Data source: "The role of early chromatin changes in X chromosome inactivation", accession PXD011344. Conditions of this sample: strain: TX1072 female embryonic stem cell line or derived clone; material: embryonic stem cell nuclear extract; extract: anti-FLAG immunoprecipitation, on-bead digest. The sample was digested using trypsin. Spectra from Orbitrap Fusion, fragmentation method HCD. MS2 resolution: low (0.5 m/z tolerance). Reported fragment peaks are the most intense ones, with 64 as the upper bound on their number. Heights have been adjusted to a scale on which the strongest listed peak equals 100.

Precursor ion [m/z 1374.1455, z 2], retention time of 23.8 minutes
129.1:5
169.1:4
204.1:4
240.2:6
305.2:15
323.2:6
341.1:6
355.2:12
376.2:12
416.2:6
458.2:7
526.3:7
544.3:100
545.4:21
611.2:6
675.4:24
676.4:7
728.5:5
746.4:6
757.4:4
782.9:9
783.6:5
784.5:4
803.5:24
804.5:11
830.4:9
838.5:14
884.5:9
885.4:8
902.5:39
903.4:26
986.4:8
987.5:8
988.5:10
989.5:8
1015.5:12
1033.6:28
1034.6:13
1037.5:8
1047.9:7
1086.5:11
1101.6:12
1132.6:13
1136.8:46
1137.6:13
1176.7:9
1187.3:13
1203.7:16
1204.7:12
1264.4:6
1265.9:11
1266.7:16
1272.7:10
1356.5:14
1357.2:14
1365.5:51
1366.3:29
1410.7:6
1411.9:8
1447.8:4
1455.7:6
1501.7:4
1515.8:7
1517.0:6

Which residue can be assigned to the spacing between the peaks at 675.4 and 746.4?
Between the peaks lies a gap of 71.0, matching alanine (A), for which the residue mass is 71.0.

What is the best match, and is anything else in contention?
SEGTTPEKNAASQQDAVTEGAMPAATGK
ID confidence: very high, 99%
Competing matches: nothing close

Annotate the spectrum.
204.1: y2 +GK, 305.2: y3 +T, 376.2: y4 +A, 544.3: y6 +PA, 675.4: y7 +M, 746.4: y8 +A, 803.5: y9 +G, 1033.6: y11 +TE, 1132.6: y12 +V, 1203.7: y13 +A, 902.5: y19^2, 1136.8: y23^2, 1187.3: y24^2 +T, 830.4: b8, 1015.5: b10 +NA, 1086.5: b11 +A, 1272.7: b26^2, 129.1: y1-H2O, 526.3: y6-H2O, 728.5: y8-H2O, 458.2: b5-H2O, 987.5: a10, 1365.5: prec-H2O^2, 545.4: y6 13C, 676.4: y7 13C, 804.5: y9 13C, 1034.6: y11 13C, 1204.7: y13 13C

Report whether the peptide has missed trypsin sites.
Missed sites: 1, after K8.

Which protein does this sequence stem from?
Myb-binding protein 1A (Mybbp1a, Q7TPV4), residues 1187 to 1214.

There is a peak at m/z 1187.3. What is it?
The ion observed at m/z 1187.3 is y24^2. It represents the last 24 residues (TPEKNAASQQDAVTEGAMPAATGK), charge 2+.

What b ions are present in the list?
b8, b10, b11 and b26.